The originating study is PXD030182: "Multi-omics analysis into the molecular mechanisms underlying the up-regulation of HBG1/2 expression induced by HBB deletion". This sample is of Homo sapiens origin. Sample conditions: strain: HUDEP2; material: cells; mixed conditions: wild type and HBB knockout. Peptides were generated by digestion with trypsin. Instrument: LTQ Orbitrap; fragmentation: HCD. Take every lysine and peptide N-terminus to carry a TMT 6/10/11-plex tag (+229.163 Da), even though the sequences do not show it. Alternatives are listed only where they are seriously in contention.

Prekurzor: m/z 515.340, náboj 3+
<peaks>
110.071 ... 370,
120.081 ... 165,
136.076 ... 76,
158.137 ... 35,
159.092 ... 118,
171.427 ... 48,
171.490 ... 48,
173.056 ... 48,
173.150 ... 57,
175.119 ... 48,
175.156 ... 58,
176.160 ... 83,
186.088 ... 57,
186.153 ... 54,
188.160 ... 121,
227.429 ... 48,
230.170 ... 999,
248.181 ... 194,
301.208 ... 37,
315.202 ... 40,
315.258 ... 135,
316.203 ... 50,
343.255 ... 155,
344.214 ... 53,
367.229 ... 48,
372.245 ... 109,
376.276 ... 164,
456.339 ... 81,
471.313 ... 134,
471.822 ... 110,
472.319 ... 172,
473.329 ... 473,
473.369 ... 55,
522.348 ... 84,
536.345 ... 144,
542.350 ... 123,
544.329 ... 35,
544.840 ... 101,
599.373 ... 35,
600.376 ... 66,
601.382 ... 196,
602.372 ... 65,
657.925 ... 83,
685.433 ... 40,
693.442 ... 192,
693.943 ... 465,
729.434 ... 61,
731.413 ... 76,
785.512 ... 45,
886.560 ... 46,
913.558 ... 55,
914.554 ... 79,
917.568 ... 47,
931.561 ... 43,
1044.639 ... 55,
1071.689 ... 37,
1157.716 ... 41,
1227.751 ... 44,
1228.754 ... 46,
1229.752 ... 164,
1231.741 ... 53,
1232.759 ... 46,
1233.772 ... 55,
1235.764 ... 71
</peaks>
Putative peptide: ILKEEPK - 0.99
Intensity explained: 39% | Cleavages seen: 6 of 6 | Source protein: Ataxin-2-like protein (ATXN2L, Q8WWM7) | Protein positions: 571-577 | Species: Homo sapiens
Assigned peaks:
| m/z | ion |
|---|---|
| 230.170 | whole tag |
| 315.258 | a1 |
| 343.255 | b1 |
| 376.276 | y1 |
| 456.339 | b2 |
| 471.822 | b4++ |
| 473.329 | y2 |
| 536.345 | b5++ |
| 544.840 | y5++ |
| 601.382 | y6++ |
| 602.372 | y3 |
| 729.434 | internal LKEE |
| 731.413 | y4 |
| 1071.689 | b5 |